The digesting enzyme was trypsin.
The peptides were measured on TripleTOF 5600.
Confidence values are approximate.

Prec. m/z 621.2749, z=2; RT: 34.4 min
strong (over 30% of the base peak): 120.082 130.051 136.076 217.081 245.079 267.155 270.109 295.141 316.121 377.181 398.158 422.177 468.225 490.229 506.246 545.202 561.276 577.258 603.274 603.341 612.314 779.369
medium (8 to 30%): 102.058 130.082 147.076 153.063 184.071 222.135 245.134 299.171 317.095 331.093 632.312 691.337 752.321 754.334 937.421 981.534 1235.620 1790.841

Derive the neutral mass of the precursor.
Using (m/z − 1.00728) × 2, the mass is 1240.535 Da.

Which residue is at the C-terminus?
Glutamine, symbol Q.

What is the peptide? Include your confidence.
DEAFFAANASAQ
Confidence in the match: very high
Runners-up: none in contention

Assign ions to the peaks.
120.08 imm(F) | 130.05 y1-NH3 | 147.08 y1 | 217.08 a2 | 245.08 b2 | 316.12 b3 | 490.23 y5 | 561.28 y6 | 632.31 y7 | 752.32 b7 | 779.37 y8 | 937.42 b9